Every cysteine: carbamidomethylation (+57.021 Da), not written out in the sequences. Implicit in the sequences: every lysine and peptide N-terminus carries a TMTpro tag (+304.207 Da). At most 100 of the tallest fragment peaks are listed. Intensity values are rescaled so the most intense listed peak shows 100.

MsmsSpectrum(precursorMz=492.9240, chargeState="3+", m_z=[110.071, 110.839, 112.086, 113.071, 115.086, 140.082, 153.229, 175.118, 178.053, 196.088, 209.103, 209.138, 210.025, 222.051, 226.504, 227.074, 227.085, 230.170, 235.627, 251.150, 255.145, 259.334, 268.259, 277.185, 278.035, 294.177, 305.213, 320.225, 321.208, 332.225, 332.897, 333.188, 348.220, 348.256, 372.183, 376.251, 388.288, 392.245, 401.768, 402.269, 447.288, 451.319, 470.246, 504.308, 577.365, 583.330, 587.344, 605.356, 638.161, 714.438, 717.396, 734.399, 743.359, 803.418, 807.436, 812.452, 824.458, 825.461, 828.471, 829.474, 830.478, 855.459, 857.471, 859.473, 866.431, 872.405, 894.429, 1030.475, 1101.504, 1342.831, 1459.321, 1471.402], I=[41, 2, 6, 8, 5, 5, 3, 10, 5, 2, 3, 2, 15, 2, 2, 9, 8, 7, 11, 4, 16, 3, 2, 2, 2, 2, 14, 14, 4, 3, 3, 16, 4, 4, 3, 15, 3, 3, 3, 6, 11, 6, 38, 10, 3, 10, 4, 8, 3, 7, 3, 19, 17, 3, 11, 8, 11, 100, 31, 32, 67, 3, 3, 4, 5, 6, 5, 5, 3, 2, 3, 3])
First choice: AAGTECLHASR (confidence 0.99)
PTMs: only the fixed ones
Error: +1.8 ppm
Matched intensity: 37%
Bonds covered: 9 of 10
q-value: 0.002
Source protein: Acylglycerol kinase, mitochondrial (Agk, D3Z9L0)
Position in protein: 428-438
Taxon: Rattus norvegicus
Order not shown by the fragments: A9-S10
Matched peaks: 110.071: imm H | 112.086: imm R-NH3 | 175.118: y(1) | 235.627: y(4)^2+ | 305.213: whole tag | 333.188: y(3) | 348.256: a(1) | 372.183: y(6)^2+ | 376.251: b(1) | 447.288: b(2) | 470.246: y(4) | 504.308: b(3) | 577.365: a(4) | 583.330: y(5) | 587.344: b(4)-H2O | 605.356: b(4) | 734.399: b(5) | 743.359: y(6) | 866.431: a(6) | 872.405: y(7) | 894.429: b(6) | 1030.475: y(9) | 1101.504: y(10)

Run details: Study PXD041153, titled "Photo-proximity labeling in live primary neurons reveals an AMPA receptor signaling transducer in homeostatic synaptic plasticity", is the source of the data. Origin (species): Rattus norvegicus. Sample details: material: primary neurons. Proteins were digested with trypsin. The mass spectrometer used for acquisition was Orbitrap Exploris 480. Note that fragments of known charge are reported as if singly charged.